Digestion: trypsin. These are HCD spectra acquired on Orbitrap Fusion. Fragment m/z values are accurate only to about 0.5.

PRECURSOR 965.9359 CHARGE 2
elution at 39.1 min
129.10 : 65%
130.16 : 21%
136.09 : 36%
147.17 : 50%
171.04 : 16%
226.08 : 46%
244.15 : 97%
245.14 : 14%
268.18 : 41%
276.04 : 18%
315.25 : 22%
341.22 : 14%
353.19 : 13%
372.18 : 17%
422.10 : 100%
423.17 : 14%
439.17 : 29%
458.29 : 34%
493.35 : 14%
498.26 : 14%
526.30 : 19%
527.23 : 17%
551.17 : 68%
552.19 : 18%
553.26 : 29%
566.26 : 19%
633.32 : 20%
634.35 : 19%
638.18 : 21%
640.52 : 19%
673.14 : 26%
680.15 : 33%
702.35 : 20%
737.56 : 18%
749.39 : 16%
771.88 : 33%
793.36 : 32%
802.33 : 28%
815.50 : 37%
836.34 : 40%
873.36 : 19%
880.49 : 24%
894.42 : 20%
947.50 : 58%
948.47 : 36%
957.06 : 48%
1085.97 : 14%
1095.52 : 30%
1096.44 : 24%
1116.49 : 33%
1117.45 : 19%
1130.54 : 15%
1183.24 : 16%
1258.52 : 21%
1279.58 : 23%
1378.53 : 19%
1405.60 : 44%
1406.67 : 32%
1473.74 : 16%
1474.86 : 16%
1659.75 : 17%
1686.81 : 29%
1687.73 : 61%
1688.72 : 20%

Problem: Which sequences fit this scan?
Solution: VAMSHFEANEYVNYEK
ID confidence: almost certain, 99%

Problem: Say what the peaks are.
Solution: 129.10 y1-18; 136.09 imm. Y; 147.17 y1; 171.04 b2; 276.04 y2; 372.18 b4-17; 439.17 y3; 498.26 a5; 526.30 b5; 553.26 y4; 640.52 b11^2; 771.88 y12^2; 802.33 b7; 815.50 y6 or y13^2; 873.36 b8; 957.06 parent-18^2; 1116.49 b10; 1117.45 b10 iso1; 1258.52 y10; 1279.58 b11; 1378.53 b12; 1405.60 y11; 1406.67 y11 iso1

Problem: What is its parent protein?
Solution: Aconitate hydratase, mitochondrial (aco2.L, Q9PUG0), residues 34 to 49; the same sequence is also encoded elsewhere (other genes: 1).

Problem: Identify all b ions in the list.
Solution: b2, b5, b7, b8, b10, b11 and b12.

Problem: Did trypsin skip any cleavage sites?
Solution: Zero.